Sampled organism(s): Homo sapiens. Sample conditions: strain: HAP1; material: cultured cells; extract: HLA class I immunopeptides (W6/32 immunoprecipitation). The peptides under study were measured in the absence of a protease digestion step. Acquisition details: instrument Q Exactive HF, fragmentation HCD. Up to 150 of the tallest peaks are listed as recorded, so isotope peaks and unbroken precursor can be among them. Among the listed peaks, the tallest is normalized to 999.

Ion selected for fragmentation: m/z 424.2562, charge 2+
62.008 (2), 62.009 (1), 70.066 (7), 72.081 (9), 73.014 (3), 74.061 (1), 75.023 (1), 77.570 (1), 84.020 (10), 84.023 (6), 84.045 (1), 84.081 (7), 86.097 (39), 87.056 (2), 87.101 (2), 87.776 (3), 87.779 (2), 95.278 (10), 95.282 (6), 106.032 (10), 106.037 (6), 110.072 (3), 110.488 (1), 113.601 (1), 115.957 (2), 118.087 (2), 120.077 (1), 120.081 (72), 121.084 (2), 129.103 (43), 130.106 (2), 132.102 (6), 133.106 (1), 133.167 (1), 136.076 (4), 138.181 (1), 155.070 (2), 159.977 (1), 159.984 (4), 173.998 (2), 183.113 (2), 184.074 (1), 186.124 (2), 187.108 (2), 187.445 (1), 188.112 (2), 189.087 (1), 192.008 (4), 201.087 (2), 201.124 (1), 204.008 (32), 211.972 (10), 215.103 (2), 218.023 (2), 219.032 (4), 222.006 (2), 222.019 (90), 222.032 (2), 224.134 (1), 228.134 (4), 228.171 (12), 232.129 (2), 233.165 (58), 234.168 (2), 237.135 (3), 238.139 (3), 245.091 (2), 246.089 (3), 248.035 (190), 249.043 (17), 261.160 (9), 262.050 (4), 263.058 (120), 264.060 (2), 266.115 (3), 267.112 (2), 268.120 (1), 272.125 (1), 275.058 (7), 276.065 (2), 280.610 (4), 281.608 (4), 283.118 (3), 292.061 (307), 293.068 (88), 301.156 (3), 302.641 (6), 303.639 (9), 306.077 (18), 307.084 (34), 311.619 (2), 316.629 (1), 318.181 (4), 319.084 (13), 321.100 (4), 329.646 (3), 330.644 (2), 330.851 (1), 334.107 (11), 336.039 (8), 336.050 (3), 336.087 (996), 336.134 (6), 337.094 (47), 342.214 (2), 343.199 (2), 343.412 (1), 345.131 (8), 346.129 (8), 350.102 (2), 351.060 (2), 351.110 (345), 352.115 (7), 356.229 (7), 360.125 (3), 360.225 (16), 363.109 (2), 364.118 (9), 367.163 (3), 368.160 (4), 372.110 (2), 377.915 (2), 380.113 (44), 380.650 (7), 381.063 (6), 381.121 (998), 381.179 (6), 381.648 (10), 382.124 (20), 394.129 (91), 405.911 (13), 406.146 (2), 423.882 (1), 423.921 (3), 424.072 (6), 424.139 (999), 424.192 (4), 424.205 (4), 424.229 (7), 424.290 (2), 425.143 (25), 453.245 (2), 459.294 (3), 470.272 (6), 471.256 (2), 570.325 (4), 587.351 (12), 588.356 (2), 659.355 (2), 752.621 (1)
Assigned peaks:
| m/z | ion |
|---|---|
| 118.087 | y1 |
| 232.129 | y2 |
| 360.225 | y3 |
| 459.294 | y4 |
| 587.351 | y6 |
| 261.160 | b2 |
| 318.181 | b3 |
| 215.103 | y2-NH3 |
| 343.199 | y3-NH3 |
| 570.325 | y6-NH3 |
| 342.214 | y7-NH3++ |
| 470.272 | b5-H2O |
| 233.165 | a2 |
| 72.081 | Imm-V |
| 84.081 | Imm-K-NH3 |
| 86.097 | Imm-L/I |
| 87.056 | Imm-N |
| 120.081 | Imm-F |
| 87.101 | Imm-L/I M+1 |
| 121.084 | Imm-F M+1 |
| 234.168 | a2 M+1 |
| 588.356 | y6 M+1 |
Top candidate: FLGAVKNV
Certainty: probable, 90%
Monoisotopic mass: 846.4963 Da | Intensity explained: 5% | Bond coverage: 6 of 7 | Organism: Homo sapiens | Order taken from the database: F1-L2